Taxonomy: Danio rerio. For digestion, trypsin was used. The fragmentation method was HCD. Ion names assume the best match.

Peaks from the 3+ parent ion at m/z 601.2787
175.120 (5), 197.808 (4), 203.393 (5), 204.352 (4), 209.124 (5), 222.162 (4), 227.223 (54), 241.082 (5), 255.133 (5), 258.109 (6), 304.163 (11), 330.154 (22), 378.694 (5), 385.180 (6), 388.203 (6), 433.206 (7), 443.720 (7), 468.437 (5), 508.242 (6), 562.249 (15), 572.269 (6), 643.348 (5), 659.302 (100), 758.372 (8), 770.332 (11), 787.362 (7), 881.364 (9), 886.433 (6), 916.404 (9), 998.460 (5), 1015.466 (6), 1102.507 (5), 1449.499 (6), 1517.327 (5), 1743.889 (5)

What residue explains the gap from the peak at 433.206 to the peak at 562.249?
Peak-to-peak difference 129.043; matches glutamate (E), residue mass 129.043.

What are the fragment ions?
y1 +R: 175.120
y2 +E: 304.163
y3 +E: 433.206
y4 +E: 562.249
y5 +P: 659.302
y5 2+: 330.154
y6 +Q: 787.362
y7 +E: 916.404
b5: 643.348
b6 +D: 758.372
b7 +Q: 886.433
b7 2+: 443.720
b8 +E: 1015.466
b8 2+: 508.242
b9 2+ +Q: 572.269
y6-NH3: 770.332
y6-H2O 2+: 385.180
int QE: 258.109

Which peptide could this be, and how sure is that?
  KKQEEDQEQPEEER (99%)

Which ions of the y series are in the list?
y1, y2, y3, y4, y5, y6 and y7.